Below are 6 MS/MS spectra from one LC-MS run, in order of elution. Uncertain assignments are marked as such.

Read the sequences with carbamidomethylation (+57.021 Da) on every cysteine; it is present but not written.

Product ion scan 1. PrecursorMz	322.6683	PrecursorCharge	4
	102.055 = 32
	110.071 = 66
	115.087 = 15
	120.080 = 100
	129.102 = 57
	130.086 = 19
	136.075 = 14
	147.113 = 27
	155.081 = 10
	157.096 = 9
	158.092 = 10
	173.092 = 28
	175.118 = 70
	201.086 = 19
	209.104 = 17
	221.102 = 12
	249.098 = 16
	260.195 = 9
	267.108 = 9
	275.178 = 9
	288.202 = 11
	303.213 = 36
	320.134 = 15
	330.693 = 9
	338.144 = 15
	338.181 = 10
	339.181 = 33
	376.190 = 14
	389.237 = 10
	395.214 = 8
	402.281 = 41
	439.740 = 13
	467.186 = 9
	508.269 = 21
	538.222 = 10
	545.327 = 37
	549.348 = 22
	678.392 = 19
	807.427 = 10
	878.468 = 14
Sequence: AAEHAEEFVKR as its M+1 isotope (prob. 99%)
Modified residues: none
Calculated monoisotopic mass: 1285.6415 Da
Matched intensity: 73%
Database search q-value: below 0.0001
Observed mass: 1286.644 Da (M+1 peak)
Marked peaks:
175.118	y1
303.213	y2
402.281	y3
549.348	y4
275.178	y4++
678.392	y5
807.427	y6
878.468	y7
439.740	y7++
508.269	y8++
339.181	y8+++
158.092	y1-NH3
330.693	y5-H2O++
395.214	y6-H2O++
115.087	a2
173.092	int AE-CO
201.086	int AE
209.104	int HA
249.098	int EH-H2O
267.108	int EH
320.134	int AEH-H2O
338.144	int AEH
467.186	int EHAE
102.055	E immonium
110.071	H immonium
120.080	F immonium

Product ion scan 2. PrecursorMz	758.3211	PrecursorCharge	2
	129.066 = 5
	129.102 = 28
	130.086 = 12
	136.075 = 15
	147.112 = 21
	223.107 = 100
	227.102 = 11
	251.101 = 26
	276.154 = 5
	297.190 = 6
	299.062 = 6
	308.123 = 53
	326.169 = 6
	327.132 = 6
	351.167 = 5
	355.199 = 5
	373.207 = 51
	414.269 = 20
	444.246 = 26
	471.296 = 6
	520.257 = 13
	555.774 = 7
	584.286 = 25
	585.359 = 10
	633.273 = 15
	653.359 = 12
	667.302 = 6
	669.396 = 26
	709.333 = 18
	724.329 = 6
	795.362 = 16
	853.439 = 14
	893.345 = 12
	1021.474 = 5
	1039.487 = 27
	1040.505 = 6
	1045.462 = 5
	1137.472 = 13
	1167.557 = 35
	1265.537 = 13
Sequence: SYGAGEDS(ph)PKAPEK (prob. 95%)
Modified residues: phosphorylation on S8
Calculated monoisotopic mass: 1514.6290 Da
Precursor mass error: -0.9 ppm
Matched intensity: 79%
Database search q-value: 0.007
Protein's organism: Mytilus edulis
Observed mass: 1514.628 Da
Marked peaks:
147.112	y1
276.154	y2
373.207	y3
444.246	y4
669.396	y6
1137.472	y10
1265.537	y12
633.273	y12++
251.101	b2
308.123	b3
129.102	y1-H2O
130.086	y1-NH3
355.199	y3-H2O
853.439	y8-H3PO4
520.257	y10-H3PO4++
555.774	y11-H3PO4++
1167.557	y12-H3PO4
584.286	y12-H3PO4++
1045.462	b11-H3PO4
223.107	a2
709.333	p-H3PO4++
129.066	int GA
227.102	int PE
297.190	int PKA
136.075	Y immonium

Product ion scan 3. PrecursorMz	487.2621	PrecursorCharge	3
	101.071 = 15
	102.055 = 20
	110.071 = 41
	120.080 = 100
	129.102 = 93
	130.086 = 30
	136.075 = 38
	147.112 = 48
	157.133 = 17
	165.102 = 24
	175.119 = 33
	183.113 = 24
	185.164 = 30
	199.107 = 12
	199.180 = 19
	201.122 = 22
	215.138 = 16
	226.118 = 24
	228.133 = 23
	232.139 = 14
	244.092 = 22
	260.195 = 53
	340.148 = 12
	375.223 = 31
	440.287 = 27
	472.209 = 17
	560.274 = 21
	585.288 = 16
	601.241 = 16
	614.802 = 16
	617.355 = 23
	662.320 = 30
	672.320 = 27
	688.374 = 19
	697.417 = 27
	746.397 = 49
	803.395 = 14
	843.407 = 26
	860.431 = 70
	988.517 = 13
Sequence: LVQEALDKAQEGR as its M+3 isotope (prob. 40%) / LVQ(deam)EALDKAQEGR as its M+2 isotope (prob. 35%) / other (prob. 25%)
The extra dalton could be deamidation or an isotope peak.
Observed mass: 1458.764 Da (M+3 peak)
Marked peaks, taking the likeliest candidate:
175.119	y1
232.139	y2
560.274	y5
688.374	y6
803.395	y7
472.209	y4-NH3
185.164	a2
101.071	Q immonium
102.055	E immonium

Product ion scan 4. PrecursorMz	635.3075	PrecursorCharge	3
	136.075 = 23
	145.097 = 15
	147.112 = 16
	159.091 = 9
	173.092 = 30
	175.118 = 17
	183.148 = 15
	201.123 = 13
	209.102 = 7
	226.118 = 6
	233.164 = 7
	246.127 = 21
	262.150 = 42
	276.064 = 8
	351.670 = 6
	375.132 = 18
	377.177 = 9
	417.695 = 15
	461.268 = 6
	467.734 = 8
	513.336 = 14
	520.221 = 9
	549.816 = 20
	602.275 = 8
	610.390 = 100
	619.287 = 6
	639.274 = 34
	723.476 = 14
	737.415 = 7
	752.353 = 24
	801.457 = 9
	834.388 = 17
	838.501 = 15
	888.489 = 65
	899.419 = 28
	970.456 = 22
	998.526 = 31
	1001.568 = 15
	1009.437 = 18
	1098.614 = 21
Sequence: AHSSHVTNVAFLFDDSR as its M+1 isotope (prob. 99%)
Modified residues: none
Calculated monoisotopic mass: 1901.9020 Da
Matched intensity: 31%
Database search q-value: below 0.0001
Protein's organism: Mytilus edulis
Observed mass: 1902.901 Da (M+1 peak)
Marked peaks:
175.118	y1
262.150	y2
377.177	y3
639.274	y5
752.353	y6
899.419	y7
970.456	y8
209.102	b2
520.221	b5
619.287	b6
834.388	b8
417.695	b8++
351.670	b7-H2O++

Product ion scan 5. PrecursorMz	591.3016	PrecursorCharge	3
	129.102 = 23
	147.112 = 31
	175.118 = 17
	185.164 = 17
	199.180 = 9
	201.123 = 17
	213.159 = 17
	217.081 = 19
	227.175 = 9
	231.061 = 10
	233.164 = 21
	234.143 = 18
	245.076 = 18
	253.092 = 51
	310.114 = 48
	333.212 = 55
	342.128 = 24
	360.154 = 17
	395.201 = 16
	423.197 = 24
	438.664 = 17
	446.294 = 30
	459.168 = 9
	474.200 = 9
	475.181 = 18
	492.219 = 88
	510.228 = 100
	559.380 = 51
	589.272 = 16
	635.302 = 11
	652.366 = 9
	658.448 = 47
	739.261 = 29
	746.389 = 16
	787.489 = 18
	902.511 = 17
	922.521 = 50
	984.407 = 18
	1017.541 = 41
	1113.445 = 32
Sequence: DHGLSPFDDEVLLSVK as its M+1 isotope (prob. 99%)
Modified residues: none
Calculated monoisotopic mass: 1769.8836 Da
Matched intensity: 80%
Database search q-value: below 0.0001
Protein's organism: Mytilus edulis
Observed mass: 1770.883 Da (M+1 peak)
Marked peaks:
147.112	y1
333.212	y3
446.294	y4
559.380	y5
658.448	y6
787.489	y7
902.511	y8
1017.541	y9
253.092	b2
310.114	b3
423.197	b4
510.228	b5
984.407	b9
1113.445	b10
129.102	y1-H2O
492.219	b5-H2O
589.272	b6-H2O
395.201	a4
185.164	int VL-CO
199.180	int LL-CO
201.123	int LS
213.159	int VL
217.081	int DE-CO
227.175	int LL
231.061	int DD
245.076	int DE
360.154	int PFD
459.168	int DDEV
475.181	int PFDD

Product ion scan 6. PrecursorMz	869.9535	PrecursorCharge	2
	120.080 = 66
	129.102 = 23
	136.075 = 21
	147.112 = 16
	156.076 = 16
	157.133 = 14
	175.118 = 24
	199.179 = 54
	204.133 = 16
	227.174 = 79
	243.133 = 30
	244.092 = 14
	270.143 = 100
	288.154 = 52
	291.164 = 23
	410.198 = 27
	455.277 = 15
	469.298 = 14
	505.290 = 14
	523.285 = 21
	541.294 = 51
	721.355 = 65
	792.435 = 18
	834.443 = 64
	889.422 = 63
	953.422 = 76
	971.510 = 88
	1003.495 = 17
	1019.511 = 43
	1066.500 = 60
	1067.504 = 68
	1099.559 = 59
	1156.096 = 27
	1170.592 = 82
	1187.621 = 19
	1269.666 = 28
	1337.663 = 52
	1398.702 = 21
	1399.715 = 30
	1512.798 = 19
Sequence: SSLLSAILGEM(ox)DTISGK as its M+1 isotope (prob. 99%)
Modified residues: oxidation on M11
Calculated monoisotopic mass: 1736.8866 Da
Matched intensity: 39%
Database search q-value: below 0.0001
Observed mass: 1737.892 Da (M+1 peak)
Marked peaks:
147.112	y1
204.133	y2
291.164	y3
505.290	y5
953.422	y9
1066.500	y10
1337.663	y13
288.154	b3
129.102	y1-H2O
889.422	y9-CH4SO
270.143	b3-H2O
541.294	b6-H2O
1067.504	y10 isotope

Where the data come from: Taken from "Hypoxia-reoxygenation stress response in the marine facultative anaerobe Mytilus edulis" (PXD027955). Sample source (organism): Mytilus edulis. Experimental condition: material: digestive gland mitochondria; extract: phosphoprotein enrichment; treatment: hypoxia-reoxygenation (10 min anoxia, 15 min reoxygenation). Proteolytic enzyme: trypsin. The instrument was Q Exactive.